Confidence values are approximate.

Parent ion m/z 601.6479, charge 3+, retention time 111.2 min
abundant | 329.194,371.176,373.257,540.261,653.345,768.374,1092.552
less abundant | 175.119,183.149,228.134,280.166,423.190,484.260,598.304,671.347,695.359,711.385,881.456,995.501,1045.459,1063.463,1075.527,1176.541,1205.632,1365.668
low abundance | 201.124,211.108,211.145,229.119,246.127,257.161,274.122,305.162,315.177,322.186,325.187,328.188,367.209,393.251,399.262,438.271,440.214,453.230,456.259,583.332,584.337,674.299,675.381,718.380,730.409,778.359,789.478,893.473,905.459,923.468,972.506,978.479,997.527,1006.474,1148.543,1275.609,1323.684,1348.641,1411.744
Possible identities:
1. VQPIC[+57.0215]LPNIDISMFR 99%
Monoisotopic mass: 1801.9219 Da
Mass error: -0.0 ppm
Explained intensity: 67%
Neutral mass: 1801.922 Da
Residues the ladder does not order: V1-Q2
Peak identities: 175.119 y1+, 322.186 y2+, 453.230 y3+, 540.261 y4+, 653.345 y5+, 768.374 y6+, 881.456 y7+, 995.501 y8+, 1092.552 y9+, 1205.632 y10+, 1365.668 y11+, 228.134 b2+, 325.187 b3+, 438.271 b4+, 598.304 b5+, 711.385 b6+, 305.162 y2-NH3+, 978.479 y8-NH3+, 1075.527 y9-NH3+, 1348.641 y11-NH3+, 211.108 b2-NH3+, 905.459 b8-NH3+, 183.149 int(PI-CO), 201.124 int(IS), 211.145 int(PI), 229.119 int(ID), 246.127 int(IC[+57.0215]-CO), 274.122 int(IC[+57.0215]), 371.176 int(PIC[+57.0215]), 440.214 int(PNID), 484.260 int(PIC[+57.0215]L), 695.359 int(PIC[+57.0215]LPN)

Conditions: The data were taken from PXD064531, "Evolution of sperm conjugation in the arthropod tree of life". Sample conditions: organism: Cuerna striata; material: spermatostyles (pooled from several males); extract: SDS-PAGE gel slice, in-gel tryptic digest; fraction: gel slice 4. Digestion was done with trypsin. Instrument of acquisition: Orbitrap Fusion Lumos.